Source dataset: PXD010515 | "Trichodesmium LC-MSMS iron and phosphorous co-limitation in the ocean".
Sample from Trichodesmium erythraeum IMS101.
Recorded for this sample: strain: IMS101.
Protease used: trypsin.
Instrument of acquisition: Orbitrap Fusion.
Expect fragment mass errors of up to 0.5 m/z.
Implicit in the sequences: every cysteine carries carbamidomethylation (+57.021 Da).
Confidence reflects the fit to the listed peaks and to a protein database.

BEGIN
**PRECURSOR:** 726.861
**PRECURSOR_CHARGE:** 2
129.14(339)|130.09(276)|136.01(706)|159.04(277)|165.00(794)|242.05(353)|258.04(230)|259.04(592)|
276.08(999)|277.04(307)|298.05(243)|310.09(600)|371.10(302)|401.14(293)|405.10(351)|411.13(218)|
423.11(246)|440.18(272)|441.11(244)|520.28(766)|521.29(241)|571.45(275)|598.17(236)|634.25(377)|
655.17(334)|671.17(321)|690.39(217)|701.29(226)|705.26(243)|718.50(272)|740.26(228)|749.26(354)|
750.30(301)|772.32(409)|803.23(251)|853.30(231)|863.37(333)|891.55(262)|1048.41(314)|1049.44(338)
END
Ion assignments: 310.09 [y2+ +YK] | 423.11 [y3+ +I] | 520.28 [y4+ +P] | 634.25 [y5+ +N] | 749.26 [y6+ +D] | 1048.41 [y8+ +WL] | 276.08 [b2+ +FQ] | 405.10 [b3+ +E] | 258.04 [b2-H2O+] | 259.04 [b2-NH3+] | 136.01 [imm(Y)] | 159.04 [imm(W)] | 521.29 [y4+ iso1]
Matches:
1. FQEWLDNPIYK, probability 99%
Modified residues: none
Chemical formula: C70H97N15O19
Theoretical neutral mass: 1451.7085 Da
Share of listed intensity explained: 43%
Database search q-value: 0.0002
Protein: CHAD domain containing protein (Tery_4897, Q10VA3)
Residues: 145-155
Species: Trichodesmium erythraeum
Order not shown by the fragments: F1-Q2, W4-L5, Y10-K11